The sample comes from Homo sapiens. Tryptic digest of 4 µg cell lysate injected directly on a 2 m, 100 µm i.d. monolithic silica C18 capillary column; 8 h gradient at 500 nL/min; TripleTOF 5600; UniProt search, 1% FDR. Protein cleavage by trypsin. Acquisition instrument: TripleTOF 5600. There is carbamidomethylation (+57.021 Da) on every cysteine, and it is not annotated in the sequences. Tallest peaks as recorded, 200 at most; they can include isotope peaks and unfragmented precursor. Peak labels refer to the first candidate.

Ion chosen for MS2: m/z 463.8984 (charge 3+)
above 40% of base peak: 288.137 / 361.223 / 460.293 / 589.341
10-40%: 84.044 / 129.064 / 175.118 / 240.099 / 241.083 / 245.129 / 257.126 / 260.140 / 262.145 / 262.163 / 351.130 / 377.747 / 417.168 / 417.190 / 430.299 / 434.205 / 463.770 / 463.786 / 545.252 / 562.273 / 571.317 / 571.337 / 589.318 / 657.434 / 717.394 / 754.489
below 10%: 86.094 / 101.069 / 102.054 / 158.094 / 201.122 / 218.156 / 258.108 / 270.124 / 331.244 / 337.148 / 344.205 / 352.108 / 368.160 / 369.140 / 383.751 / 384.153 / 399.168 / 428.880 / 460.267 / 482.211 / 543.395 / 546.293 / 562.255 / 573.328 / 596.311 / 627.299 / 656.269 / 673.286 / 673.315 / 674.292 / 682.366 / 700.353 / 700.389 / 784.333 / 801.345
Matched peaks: y1 = 175.118; y3 = 361.223; y4 = 460.293; y5 = 589.341; y6 = 717.394; b2 = 288.137; b5 = 673.286; b6 = 801.345; y1-NH3 = 158.094; y2-NH3 = 245.129; y5-H2O = 571.317; y6-NH3 = 700.353; b2-H2O = 270.124; b3-H2O = 399.168; b5-NH3 = 656.269; b6-NH3 = 784.333; a2 = 260.140; internal-EQ-H2O = 240.099; internal-QQ = 257.126; internal-EQ = 258.108; imm. E = 102.054
First choice: TWEQQQEVVSR (99%)
Chemical formula: C59H92N18O21
Precursor mass error: +3.5 ppm
Intensity explained: 51%
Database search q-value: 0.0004
Neutral mass: 1388.673 Da
Residues whose order the peaks leave open: T1-W2, E3-Q5, V9-S10